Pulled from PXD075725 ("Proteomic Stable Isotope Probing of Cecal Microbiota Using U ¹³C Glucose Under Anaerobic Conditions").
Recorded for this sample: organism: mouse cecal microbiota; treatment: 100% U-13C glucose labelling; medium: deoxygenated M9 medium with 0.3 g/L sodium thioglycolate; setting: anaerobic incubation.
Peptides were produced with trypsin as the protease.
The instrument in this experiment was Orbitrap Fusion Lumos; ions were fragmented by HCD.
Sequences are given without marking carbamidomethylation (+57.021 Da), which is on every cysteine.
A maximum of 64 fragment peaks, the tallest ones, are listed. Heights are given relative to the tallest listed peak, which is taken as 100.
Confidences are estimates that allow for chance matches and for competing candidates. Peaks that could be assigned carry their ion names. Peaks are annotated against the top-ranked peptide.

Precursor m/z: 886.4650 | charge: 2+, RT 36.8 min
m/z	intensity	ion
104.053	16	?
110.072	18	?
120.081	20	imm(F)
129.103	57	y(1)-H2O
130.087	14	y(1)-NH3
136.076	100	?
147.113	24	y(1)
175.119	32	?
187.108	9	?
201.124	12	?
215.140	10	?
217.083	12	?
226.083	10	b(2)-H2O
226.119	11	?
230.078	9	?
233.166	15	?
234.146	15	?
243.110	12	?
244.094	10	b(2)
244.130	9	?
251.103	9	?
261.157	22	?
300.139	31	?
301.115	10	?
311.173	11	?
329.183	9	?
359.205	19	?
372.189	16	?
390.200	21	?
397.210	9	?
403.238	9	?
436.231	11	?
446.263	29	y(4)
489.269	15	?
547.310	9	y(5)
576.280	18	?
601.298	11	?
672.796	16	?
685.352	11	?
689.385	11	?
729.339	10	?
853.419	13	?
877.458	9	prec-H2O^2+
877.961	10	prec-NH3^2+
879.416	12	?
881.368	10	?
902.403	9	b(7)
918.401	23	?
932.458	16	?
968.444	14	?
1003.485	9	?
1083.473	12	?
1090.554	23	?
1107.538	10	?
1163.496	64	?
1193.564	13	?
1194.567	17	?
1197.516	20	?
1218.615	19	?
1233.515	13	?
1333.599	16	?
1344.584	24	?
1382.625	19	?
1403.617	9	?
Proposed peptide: ENERFPEPIITPTTK
Posterior probability: 0.90
Calculated monoisotopic mass: 1770.9152 Da
Error: +0.1 ppm
Share of listed intensity explained: 18%
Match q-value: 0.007
Neutral mass: 1770.915 Da